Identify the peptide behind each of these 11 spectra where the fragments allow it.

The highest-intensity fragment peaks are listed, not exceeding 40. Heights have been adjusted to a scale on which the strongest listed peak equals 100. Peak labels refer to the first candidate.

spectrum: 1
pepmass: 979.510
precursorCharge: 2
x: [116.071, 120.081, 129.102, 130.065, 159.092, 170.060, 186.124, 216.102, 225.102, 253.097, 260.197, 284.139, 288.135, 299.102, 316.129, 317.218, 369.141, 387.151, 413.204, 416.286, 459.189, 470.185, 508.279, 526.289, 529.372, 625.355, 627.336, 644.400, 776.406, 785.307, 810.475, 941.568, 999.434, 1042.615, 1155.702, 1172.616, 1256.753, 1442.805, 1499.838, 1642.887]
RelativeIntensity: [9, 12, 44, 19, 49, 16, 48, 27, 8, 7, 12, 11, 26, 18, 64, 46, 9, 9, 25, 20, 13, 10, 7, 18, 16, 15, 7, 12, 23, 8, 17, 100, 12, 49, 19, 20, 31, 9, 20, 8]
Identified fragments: y2 (260.20); y3 (317.22); y4 (416.29); y5 (529.37); y6 (644.40); y9 (941.57); y10 (1042.62); y11 (1155.70); y12 (1256.75); y14 (1442.81); y15 (1499.84); y16 (1642.89); b2 (316.13); b3 (459.19); b7-H2O (785.31); b9-H2O (999.43); a2 (288.14); internal-GK (186.12); internal-EE(me)GG (387.15); internal-PSLD (413.20); internal-PSLDL (526.29); internal-PSLDLV (625.36); imm. W (159.09)
Rank 1: WEE(me)GGETLTPSLDLVGKI, probability 90%
Calculated monoisotopic mass: 1957.0044 Da
Protein: Alkyl hydroperoxide reductase C (ahpC, P80239)
Taxon: Bacillus subtilis
Observed mass: 1957.005 Da
Order taken from the database: W1-E2, G5-E6, P10-L12, K17-I18

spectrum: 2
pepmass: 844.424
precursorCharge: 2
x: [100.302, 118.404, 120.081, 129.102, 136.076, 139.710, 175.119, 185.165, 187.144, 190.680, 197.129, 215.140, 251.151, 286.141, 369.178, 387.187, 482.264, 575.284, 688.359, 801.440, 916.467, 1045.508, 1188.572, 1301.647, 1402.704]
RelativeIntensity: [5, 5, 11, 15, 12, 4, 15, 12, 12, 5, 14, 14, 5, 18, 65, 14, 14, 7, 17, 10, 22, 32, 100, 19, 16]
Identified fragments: y1 (175.12); y5 (575.28); y6 (688.36); y7 (801.44); y8 (916.47); y9 (1045.51); y10 (1188.57); y11 (1301.65); y12 (1402.70); b3 (286.14); b4 (387.19); b4-H2O (369.18); b5-H2O (482.26); internal-IT-CO (187.14); internal-IT-H2O (197.13); internal-IT (215.14)
Rank 1: GDITIE(me)EDLIEEAAR, probability 90%
Calculated monoisotopic mass: 1686.8312 Da
Protein: Phenylalanine--tRNA ligase beta subunit (pheT, P17922)
Taxon: Bacillus subtilis
Observed mass: 1686.833 Da
Order taken from the database: G1-I3, E11-A14

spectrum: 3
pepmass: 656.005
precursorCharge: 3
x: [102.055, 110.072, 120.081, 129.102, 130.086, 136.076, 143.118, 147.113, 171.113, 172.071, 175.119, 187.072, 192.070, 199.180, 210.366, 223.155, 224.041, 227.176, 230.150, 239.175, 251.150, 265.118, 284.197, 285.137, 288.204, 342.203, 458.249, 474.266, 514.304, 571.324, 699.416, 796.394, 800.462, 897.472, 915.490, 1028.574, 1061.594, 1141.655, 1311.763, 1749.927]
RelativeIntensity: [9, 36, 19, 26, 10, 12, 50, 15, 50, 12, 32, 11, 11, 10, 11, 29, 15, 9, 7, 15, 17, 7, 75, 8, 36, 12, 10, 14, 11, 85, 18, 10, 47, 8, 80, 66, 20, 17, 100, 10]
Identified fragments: -
Rank 1: no confident match
Observed mass: 1964.993 Da

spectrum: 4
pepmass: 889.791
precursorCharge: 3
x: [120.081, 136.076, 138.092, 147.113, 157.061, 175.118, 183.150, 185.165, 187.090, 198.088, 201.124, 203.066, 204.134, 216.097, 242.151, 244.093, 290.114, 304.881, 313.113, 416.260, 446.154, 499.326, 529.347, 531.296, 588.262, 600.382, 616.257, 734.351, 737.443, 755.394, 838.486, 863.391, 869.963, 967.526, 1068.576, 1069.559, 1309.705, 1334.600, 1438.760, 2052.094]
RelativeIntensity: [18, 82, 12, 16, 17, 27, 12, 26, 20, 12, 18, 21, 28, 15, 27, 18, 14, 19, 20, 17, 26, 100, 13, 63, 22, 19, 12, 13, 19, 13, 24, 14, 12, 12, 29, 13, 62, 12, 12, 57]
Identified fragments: y1 (175.12); y3 (416.26); y4 (529.35); y5 (600.38); y6 (737.44); y7 (838.49); y8 (967.53); y9 (1068.58); y12 (1309.71); y13 (1438.76); y14 2+ (755.39); y16 2+ (869.96); y19 (2052.09); b2 (203.07); b4 (446.15); b6 (616.26); b3-H2O (313.11); a6 (588.26); internal-SQ-H2O (198.09); internal-IS (201.12); internal-SQ (216.10); internal-IQ (242.15); internal-QD (244.09)
Rank 1: N(deam)SQDGISLIQTAEGALTETHAILQR, probability 95%
Calculated monoisotopic mass: 2666.3511 Da
Protein: Flagellin (hag, P02968)
Taxon: Bacillus subtilis
Observed mass: 2666.351 Da
Order taken from the database: N1-S2, Q3-D4, G5-I6, S7-I9, Q10-T11, G14-L16, L23-Q24

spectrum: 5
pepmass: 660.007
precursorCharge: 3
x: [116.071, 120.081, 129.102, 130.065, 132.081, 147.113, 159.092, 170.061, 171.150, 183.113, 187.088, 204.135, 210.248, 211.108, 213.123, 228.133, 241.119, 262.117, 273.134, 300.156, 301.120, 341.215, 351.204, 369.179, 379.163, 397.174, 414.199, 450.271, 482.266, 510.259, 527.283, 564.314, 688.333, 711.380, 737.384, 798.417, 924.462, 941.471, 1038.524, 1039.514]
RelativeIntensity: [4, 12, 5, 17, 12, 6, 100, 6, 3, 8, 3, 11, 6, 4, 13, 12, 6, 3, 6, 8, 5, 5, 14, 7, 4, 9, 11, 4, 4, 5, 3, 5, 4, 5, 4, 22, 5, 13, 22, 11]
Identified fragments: y1 (147.11); y2 (204.14); y3 (351.20); y4 (450.27); y5 (564.31); y6 (711.38); y7 (798.42); y8 (941.47); y9 (1038.52); b2 (228.13); b4 (414.20); b5 (527.28); y1-H2O (129.10); b2-NH3 (211.11); b4-NH3 (397.17); b5-NH3 (510.26); b7-NH3 (737.38); internal-PE(me)-CO (213.12); internal-PE(me) (241.12); internal-FN (262.12); internal-GEL (300.16); internal-PE(me)SFNV (688.33); imm. F (120.08); imm. W (159.09)
Rank 1: LNGELINWPE(me)SFNVFGK, probability 90%
Calculated monoisotopic mass: 1976.9996 Da
Protein: 2-oxoglutarate dehydrogenase E1 component (odhA, P23129)
Taxon: Bacillus subtilis
Observed mass: 1976.999 Da
Order taken from the database: L1-N2, G3-E4, I6-W8

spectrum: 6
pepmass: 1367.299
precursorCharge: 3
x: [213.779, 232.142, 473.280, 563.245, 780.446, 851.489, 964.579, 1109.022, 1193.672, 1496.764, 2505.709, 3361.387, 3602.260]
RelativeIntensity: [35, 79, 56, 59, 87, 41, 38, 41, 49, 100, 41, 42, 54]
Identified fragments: y2 (232.14); y4 (473.28); y7 (780.45); y8 (851.49); y9 (964.58); y12 (1193.67); y15 (1496.76); b5 (563.25)
Rank 1: DSFNVVDHYTYSIC[+71.0371]GDGDLMEGISSEAASLAGHLQLGR via the M+1 peak, probability 60%
Observed mass: 4098.875 Da (M+1 peak)

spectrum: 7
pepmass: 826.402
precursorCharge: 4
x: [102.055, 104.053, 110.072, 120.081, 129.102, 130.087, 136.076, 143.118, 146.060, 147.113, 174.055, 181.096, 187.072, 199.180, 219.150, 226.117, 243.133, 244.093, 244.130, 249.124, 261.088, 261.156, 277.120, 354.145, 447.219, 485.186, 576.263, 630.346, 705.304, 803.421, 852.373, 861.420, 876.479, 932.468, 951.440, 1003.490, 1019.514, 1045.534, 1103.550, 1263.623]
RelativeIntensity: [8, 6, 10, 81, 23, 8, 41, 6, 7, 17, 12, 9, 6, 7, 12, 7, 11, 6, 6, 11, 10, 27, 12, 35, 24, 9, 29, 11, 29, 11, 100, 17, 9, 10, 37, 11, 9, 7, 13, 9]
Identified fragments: y1 (147.11); y2 (261.16); y4 (447.22); y5 (576.26); y6 (705.30); y7 (852.37); y8 (951.44); b2 (354.15); b3 (485.19); y1-H2O (129.10); y1-NH3 (130.09); y2-NH3 (244.13); internal-EG (187.07); internal-EI (243.13); internal-NE (244.09); internal-TF (249.12); internal-FE (277.12); imm. E (102.06); imm. M (104.05); imm. H (110.07); imm. F (120.08); imm. Y (136.08)
Rank 1: YW(kyn)MTFNEINVVLHAPFTGGGLVFEEGENK, probability 40%
Observed mass: 3301.579 Da

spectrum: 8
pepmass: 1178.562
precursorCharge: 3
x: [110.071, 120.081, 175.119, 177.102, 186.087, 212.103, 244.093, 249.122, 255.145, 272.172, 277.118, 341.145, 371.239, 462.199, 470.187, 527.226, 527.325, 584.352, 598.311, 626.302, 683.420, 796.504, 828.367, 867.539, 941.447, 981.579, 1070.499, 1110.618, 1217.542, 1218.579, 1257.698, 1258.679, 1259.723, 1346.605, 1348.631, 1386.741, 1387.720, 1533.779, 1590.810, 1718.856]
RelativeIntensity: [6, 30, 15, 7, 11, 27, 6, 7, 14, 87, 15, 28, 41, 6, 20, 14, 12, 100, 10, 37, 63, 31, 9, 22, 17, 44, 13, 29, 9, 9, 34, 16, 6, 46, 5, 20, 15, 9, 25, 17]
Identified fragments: y1 (175.12); y2 (272.17); y3 (371.24); y5 (527.33); y6 (584.35); y7 (683.42); y8 (796.50); y9 (867.54); y10 (981.58); y11 (1110.62); y12 (1257.70); y13 (1386.74); y14 (1533.78); y15 (1590.81); y17 (1718.86); b2 (186.09); b5 (527.23); b6 (626.30); b7 (828.37); b8 (941.45); b9 (1070.50); b11 (1346.61); y2-NH3 (255.15); a6 (598.31); internal-PN (212.10); internal-NE (244.09); internal-EF-CO (249.12); internal-EF (277.12); internal-EPN (341.15); internal-FENA (462.20); internal-EPNE (470.19); imm. H (110.07); imm. F (120.08)
Rank 1: GQFGHVW(ox)IEFEPNEEGAGFEFENAIVGGVVPR, probability 90%
Calculated monoisotopic mass: 3532.6688 Da
Protein: Elongation factor G (fusA, P80868)
Taxon: Bacillus subtilis
Observed mass: 3532.664 Da
Order taken from the database: G1-Q2, F3-H5, F10-E11, P12-E15, G16-A17, G28-V29

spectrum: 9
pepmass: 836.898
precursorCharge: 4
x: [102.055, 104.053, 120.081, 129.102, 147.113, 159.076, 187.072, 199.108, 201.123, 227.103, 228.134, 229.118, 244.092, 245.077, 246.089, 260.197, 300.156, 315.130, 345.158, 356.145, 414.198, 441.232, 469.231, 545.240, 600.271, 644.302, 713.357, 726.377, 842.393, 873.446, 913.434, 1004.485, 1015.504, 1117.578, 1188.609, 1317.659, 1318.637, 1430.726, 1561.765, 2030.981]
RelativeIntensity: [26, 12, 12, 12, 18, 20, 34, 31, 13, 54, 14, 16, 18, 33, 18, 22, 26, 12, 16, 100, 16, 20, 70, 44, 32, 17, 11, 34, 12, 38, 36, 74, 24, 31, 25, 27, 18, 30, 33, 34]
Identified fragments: y1 (147.11); y2 (260.20); y6 (726.38); y7 (873.45); y8 (1004.49); y9 (1117.58); y10 (1188.61); y11 (1317.66); y12 (1430.73); y13 (1561.77); y17 2+ (1015.50); b2 (187.07); b3 (300.16); b4 (414.20); b5 (545.24); b6 (644.30); y1-H2O (129.10); a2 (159.08); internal-PE-CO (199.11); internal-VE-CO (201.12); internal-PE (227.10); internal-IN (228.13); internal-VE (229.12); internal-GAD (244.09); internal-DE (245.08); internal-NM (246.09); internal-AGAD (315.13); internal-NMV (345.16); internal-PEE (356.15); internal-PEEI (469.23); internal-PEEIM (600.27); internal-PEEIML (713.36); imm. E (102.06); imm. M (104.05); imm. F (120.08)
Rank 1: DAINMVEAGADEVPEEIMLEAIMFGHE(me)EIK, probability 45%; alternatively DAINMVEAGADEVPEEIMLEAIMFGHEE(me)IK, probability 45%
Too few site-determining ions to place the modification firmly.
Protein: Polyribonucleotide nucleotidyltransferase (pnp, P50849)
Taxon: Bacillus subtilis
Observed mass: 3343.563 Da

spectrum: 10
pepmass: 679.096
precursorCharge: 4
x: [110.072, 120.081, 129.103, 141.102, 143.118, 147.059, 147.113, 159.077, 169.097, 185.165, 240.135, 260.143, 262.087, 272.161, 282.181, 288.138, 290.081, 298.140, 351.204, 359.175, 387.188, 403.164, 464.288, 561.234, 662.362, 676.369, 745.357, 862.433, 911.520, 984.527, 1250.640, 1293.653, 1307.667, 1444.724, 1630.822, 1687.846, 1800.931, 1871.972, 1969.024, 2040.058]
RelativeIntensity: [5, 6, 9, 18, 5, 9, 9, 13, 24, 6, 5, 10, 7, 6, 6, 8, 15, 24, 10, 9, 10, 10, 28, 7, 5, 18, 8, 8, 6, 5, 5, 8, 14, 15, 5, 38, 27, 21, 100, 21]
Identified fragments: y1 (147.11); y3 (351.20); y4 (464.29); y6 (676.37); y8 (862.43); y11 (1250.64); y12 (1307.67); y13 (1444.72); y15 (1630.82); y16 (1687.85); y17 (1800.93); y18 (1871.97); y19 (1969.02); y20 (2040.06); b2 (159.08); b3 (272.16); b4 (387.19); b5 (561.23); b7 (745.36); y1-H2O (129.10); internal-AP-CO (141.10); internal-AP (169.10); internal-APA (240.14); internal-C[+71.0371]L-CO (260.14); internal-DC[+71.0371]-CO (262.09); internal-LAP (282.18); internal-C[+71.0371]L (288.14); internal-DC[+71.0371] (290.08); internal-C[+71.0371]LA (359.18); internal-IDC[+71.0371] (403.16); imm. H (110.07); imm. F (120.08)
Rank 1: TGIDC[+71.0371]LAPALGSVHGPYKGEPN[+0.9840]LGFK, probability 90%
Protein: Probable fructose-bisphosphate aldolase (fbaA, P13243)
Taxon: Bacillus subtilis
Observed mass: 2712.355 Da

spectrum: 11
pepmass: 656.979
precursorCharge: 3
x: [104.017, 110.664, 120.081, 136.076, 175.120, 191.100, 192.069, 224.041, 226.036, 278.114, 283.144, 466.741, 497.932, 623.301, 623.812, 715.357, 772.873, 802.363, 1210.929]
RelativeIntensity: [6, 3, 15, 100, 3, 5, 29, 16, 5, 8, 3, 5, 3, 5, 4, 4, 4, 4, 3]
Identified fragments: y1 (175.12); y7 2+ (466.74); y10 2+ (623.30); y12 2+ (715.36); y13 2+ (772.87); b3 (278.11); y6-NH3 (802.36); imm. F (120.08); imm. Y (136.08)
Rank 1: GGYFDLAPTDLGE[+14.0157]NC[+71.0371]RR, probability 20%; alternatively GGYFDLAPTDLGENC[+71.0371]R[+14.0157]R, probability 15%
Too few site-determining ions to place the modification firmly.
Observed mass: 1967.915 Da

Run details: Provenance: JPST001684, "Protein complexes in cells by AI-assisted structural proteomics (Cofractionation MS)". The biological material was derived from Bacillus subtilis subsp. subtilis str. 168. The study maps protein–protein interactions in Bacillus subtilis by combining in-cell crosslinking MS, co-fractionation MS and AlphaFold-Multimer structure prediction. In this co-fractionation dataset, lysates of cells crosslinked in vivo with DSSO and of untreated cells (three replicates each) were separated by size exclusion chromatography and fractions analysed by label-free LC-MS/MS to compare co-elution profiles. Protease for the digest: trypsin. Recorded on Q Exactive.